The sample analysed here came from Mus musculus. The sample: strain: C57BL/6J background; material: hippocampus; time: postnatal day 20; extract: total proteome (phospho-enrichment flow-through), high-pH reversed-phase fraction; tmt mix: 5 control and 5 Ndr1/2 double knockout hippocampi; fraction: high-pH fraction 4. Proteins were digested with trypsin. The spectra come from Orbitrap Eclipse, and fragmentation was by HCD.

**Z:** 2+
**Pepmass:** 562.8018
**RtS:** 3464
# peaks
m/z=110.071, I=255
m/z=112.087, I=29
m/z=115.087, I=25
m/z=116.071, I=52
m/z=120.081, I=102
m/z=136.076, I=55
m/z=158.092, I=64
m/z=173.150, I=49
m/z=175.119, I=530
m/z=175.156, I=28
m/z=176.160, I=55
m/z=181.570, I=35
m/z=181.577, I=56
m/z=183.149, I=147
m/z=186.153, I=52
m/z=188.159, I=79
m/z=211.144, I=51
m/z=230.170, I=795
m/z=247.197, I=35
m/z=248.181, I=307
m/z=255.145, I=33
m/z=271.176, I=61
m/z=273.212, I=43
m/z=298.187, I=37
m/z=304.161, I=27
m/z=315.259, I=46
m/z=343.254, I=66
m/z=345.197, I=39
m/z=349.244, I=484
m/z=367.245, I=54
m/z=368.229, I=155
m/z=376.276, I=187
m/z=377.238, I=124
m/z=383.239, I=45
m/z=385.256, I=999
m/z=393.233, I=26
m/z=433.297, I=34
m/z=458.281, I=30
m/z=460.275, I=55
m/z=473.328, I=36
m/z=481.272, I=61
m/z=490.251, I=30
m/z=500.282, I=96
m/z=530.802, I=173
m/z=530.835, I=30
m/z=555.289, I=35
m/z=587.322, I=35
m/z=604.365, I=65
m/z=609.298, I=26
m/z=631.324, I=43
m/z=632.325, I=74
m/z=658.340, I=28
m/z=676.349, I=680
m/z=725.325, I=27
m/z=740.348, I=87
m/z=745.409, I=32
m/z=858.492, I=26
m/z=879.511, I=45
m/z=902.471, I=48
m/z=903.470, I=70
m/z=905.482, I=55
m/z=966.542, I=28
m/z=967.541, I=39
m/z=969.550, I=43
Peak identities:
y(1): 175.12
y(3): 385.26
y(4): 500.28
b(1): 377.24
b(4): 740.35
y(1)-NH3: 158.09
y(2)-NH3: 271.18
y(3)-H2O: 367.25
y(3)-NH3: 368.23
b(2)-CH4SO: 460.28
b(4)-CH4SO: 676.35
a(1): 349.24
p-CH4SO++: 530.80
immonium R-NH3: 112.09
immonium F: 120.08
cleaved tag: 230.17
Matches:
  (+229.16)-FM(+15.99)TDPIR (confidence 98%)
Formula: C47[13C]4H82N11[15N]O14S; Calculated mass: 1123.5899 Da; Mass error: -0.7 ppm; Matched intensity: 62%; Backbone bonds with an ion: 4 of 6; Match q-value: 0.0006; From protein: Eukaryotic initiation factor 4A-III (Eif4a3, Q91VC3); Residues: 232-238; Observed mass: 1123.589 Da; Stretches of unproven order: M2-T3, P5-I6